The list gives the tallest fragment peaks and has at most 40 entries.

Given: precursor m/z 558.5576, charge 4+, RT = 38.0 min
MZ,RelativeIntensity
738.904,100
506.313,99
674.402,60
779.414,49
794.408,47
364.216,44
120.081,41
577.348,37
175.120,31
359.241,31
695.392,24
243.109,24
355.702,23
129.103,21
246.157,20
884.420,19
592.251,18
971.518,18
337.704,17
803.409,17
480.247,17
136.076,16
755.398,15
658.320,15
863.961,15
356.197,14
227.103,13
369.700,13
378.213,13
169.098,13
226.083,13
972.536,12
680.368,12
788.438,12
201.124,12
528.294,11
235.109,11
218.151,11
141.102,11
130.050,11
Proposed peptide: [Acetyl]-SKRNQVSYVRPAEPAFLAR
Confidence in the match: confident
Mods: acetylation on the N-terminus
Molecular formula: C99H159N31O28
Calculated monoisotopic mass: 2230.1971 Da
Precursor mass error: +1.9 ppm
Share of listed intensity explained: 65%
Source protein: Uncharacterized protein KIAA1143 (KIAA1143, Q96AT1)
Taxon: Homo sapiens
Ions assigned: 120.081 = imm. F, 130.050 = b1+, 136.076 = imm. Y, 141.102 = internal PA-CO, 169.098 = internal PA, 175.120 = y1+, 227.103 = internal EP, 243.109 = internal NQ, 246.157 = y2+, 337.704 = y6++, 359.241 = y3+, 369.700 = b6-NH3++, 378.213 = b6++, 506.313 = y4+, 528.294 = b4+, 577.348 = y5+, 674.402 = y6+, 695.392 = y12++, 738.904 = y13++, 779.414 = b13++, 788.438 = y14++

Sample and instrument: Material from Homo sapiens was analysed. Cleaved with trypsin. Peptide fragmentation: HCD.